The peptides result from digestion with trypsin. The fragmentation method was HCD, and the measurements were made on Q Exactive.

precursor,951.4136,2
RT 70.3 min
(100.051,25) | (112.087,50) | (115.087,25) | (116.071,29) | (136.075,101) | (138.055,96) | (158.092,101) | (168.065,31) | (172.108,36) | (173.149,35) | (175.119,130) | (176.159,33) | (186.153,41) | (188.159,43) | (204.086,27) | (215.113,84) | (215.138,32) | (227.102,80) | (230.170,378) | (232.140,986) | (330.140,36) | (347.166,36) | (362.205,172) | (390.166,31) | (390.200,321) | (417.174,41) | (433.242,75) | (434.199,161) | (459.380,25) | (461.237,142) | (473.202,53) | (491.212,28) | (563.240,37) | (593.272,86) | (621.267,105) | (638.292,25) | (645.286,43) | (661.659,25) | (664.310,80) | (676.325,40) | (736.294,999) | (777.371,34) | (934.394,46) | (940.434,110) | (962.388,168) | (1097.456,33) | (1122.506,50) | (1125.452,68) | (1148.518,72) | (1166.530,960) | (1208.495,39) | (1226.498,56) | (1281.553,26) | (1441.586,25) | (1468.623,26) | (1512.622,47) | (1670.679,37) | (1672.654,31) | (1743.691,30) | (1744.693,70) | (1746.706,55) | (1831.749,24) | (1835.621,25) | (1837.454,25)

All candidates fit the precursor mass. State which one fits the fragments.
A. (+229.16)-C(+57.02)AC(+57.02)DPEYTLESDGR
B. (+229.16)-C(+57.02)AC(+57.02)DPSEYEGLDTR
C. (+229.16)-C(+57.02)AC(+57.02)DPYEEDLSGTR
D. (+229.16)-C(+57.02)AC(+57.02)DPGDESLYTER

Choice A, (+229.16)-C(+57.02)AC(+57.02)DPEYTLESDGR. Matched b and y ion counts: 21 for A, 9 for B, 11 for C and 9 for D.

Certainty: 99%
Fragment assignments: 175.119 [y1]; 232.140 [y2]; 347.166 [y3]; 434.199 [y4]; 563.240 [y5]; 676.325 [y6]; 777.371 [y7]; 940.434 [y8]; 1166.530 [y10]; 1281.553 [y11]; 1441.586 [y12]; 1512.622 [y13]; 390.200 [b1]; 461.237 [b2]; 621.267 [b3]; 736.294 [b4]; 962.388 [b6]; 1125.452 [b7]; 1226.498 [b8]; 1468.623 [b10]; 1670.679 [b12]; 158.092 [y1-NH3]; 215.113 [y2-NH3]; 330.140 [y3-NH3]; 417.174 [y4-NH3]; 1148.518 [y10-H2O]; 1208.495 [b8-H2O]; 362.205 [a1]; 433.242 [a2]; 593.272 [a3]; 934.394 [a6]; 1097.456 [a7]; 215.138 [TL internal]; 227.102 [PE internal]; 390.166 [PEY internal]; 491.212 [PEYT internal]; 112.087 [R-NH3 immonium]; 136.075 [Y immonium]; 230.170 [tag ion]